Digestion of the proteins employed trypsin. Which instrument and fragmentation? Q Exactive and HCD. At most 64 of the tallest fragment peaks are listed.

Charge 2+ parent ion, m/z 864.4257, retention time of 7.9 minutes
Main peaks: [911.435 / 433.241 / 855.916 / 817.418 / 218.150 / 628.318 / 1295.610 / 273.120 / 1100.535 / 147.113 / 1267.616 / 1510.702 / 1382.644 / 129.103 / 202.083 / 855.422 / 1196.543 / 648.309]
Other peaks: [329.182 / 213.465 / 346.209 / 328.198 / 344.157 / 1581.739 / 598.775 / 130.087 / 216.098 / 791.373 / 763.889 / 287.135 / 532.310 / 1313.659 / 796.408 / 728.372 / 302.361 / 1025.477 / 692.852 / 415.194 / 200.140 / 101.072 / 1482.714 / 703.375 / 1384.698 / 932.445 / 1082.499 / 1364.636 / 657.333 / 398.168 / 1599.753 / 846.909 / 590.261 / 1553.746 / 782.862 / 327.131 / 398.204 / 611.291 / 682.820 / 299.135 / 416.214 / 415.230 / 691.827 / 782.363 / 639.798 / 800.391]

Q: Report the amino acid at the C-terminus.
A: That is lysine (K).

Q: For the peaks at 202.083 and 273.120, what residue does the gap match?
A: Observed difference: 71.037. Matching residue: alanine (A). Residue mass: 71.037.

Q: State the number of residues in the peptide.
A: Length: 18 residues.

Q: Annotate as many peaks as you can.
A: {"y_1": 147.113, "y_2": 218.150, "y_3": 346.209, "y_4": 433.241, "y_5": 532.310, "y_7": 703.375, "y_8": 817.418, "y_9": 932.445, "y_11": 1100.535, "y_13": 1313.659, "y_13^2": 657.333, "y_14": 1384.698, "y_14^2": 692.852, "y_15^2": 728.372, "y_16^2": 763.889, "b_2": 202.083, "b_3": 273.120, "b_4": 344.157, "b_5": 415.194, "b_7": 628.318, "b_9": 796.408, "b_10": 911.435, "b_11": 1025.477, "b_12": 1082.499, "b_13": 1196.543, "b_13^2": 598.775, "b_14": 1295.610, "b_14^2": 648.309, "b_15": 1382.644, "b_15^2": 691.827, "b_16": 1510.702, "b_17": 1581.739, "b_17^2": 791.373, "y_1-18": 129.103, "y_1-17": 130.087, "y_2-18": 200.140, "y_3-18": 328.198, "y_3-17": 329.182, "y_4-18": 415.230, "y_4-17": 416.214, "y_8-17": 800.391, "b_4-17": 327.131, "b_5-17": 398.168, "b_7-17": 611.291, "b_13-17^2": 590.261, "b_14-17^2": 639.798, "b_15-18": 1364.636, "b_15-18^2": 682.820, "b_17-18^2": 782.363, "b_17-17^2": 782.862, "a_14": 1267.616, "a_16": 1482.714, "a_17": 1553.746, "precursor-18^2": 855.422, "precursor-17^2": 855.916, "internal-SQ": 216.098, "internal-SQA": 287.135, "Q immonium": 101.072}

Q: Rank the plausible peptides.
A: {"SNAAAGRPADNGNVSQAK": "99%"}

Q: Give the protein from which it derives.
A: Transporter (JBJ86_07890, A0A128XDU8), residues 347 to 364 (not unique: other genes encoding it, 1).

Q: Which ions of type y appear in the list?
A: y1, y2, y3, y4, y5, y7, y8, y9, y11, y13, y14, y15 and y16.

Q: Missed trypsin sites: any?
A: There are none.